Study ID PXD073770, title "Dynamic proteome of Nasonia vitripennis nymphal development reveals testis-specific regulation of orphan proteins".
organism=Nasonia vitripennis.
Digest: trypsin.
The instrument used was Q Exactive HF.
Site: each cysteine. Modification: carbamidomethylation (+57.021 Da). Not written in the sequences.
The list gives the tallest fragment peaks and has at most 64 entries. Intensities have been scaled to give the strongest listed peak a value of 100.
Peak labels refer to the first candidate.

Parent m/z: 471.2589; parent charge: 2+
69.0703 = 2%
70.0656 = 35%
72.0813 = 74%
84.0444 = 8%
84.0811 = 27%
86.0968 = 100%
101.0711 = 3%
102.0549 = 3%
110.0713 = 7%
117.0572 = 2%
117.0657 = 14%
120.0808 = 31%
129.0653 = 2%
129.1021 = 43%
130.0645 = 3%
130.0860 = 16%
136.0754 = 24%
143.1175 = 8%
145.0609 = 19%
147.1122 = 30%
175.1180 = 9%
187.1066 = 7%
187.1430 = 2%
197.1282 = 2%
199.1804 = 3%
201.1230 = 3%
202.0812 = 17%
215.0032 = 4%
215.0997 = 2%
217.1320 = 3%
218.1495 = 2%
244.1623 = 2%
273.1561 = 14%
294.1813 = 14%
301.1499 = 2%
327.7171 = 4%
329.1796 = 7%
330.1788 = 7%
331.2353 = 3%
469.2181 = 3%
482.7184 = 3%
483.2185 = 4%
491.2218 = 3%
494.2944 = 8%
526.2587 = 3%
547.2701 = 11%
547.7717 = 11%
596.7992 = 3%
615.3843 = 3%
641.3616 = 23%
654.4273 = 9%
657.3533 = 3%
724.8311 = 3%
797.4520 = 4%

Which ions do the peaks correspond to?
y1 +K: 147.1122
y2 +F: 294.1813
y4 +SI: 494.2944
y5 +F: 641.3616
y7 +GV: 797.4520
b2 +SG: 145.0609
b3 +G: 202.0812
b4 +V: 301.1499
y1-H2O: 129.1021
y1-NH3: 130.0860
a2: 117.0657
a4: 273.1561
int(SI): 201.1230
V immonium: 72.0813
K-NH3 immonium: 84.0811
L/I immonium: 86.0968
F immonium: 120.0808

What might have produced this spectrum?
- SGGVFSIFK: 99%

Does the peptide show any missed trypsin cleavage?
It has none.

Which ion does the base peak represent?
mz=86.0968; ion=L/I immonium; description=the immonium ion of leucine or isoleucine

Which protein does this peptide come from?
SRP54-type proteins GTP-binding domain-containing protein (A0A7M7HHA1), residues 312 to 320 (other genes whose proteins hold it: 1).